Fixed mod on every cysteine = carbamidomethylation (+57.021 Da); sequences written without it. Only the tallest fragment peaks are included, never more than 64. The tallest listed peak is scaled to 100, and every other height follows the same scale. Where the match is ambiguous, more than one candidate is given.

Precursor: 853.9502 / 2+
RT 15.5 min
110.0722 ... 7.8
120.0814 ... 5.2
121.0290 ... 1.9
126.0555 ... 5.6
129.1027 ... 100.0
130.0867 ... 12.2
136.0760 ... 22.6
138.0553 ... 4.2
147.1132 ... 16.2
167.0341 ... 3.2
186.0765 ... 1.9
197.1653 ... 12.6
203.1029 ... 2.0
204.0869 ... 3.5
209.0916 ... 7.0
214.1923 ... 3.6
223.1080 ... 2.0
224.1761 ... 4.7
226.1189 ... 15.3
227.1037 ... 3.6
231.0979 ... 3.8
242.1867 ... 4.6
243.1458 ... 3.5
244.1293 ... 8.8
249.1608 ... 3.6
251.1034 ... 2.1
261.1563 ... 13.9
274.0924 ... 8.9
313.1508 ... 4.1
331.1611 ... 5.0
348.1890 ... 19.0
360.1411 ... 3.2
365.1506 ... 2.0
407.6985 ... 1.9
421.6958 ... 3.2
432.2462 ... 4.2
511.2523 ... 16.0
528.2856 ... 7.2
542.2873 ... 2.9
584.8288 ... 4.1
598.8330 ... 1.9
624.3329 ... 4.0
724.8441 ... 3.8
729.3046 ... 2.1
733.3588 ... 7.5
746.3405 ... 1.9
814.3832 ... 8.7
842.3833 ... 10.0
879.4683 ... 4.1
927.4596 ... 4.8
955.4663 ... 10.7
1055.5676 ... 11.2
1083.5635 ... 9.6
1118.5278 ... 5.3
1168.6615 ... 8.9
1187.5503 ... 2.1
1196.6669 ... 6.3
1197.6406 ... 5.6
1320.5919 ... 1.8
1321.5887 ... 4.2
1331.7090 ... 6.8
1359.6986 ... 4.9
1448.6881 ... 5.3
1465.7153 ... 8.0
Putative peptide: KIPERGECIIYSNK 90%
Monoisotopic mass: 1705.8821 Da | Precursor error: +2.2 ppm | Explained intensity: 58% | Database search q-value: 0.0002 | Precursor neutral mass: 1705.886 Da | Residues the ladder does not order: K1-I2, P3-I9
What each peak is: 129.1027 is y1-H2O; 136.0760 is imm. Y; 348.1890 is y3; 147.1132 is y1; 511.2523 is y4; 261.1563 is y2; 130.0867 is y1-NH3; 1055.5676 is a9; 1083.5635 is b9; 244.1293 is y2-NH3; 1465.7153 is y12; 733.3588 is y12++; 1448.6881 is y12-NH3; 331.1611 is y3-NH3; 224.1761 is b2-H2O; 242.1867 is b2; 624.3329 is y5; 724.8441 is y12-NH3++; 214.1923 is a2; 243.1458 is y2-H2O; 542.2873 is b9++; 729.3046 is internal-PERGEC; 598.8330 is b10++

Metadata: Enzymatic digestion was performed using trypsin. Mass spectrometer: Q Exactive. Fragmentation method: HCD.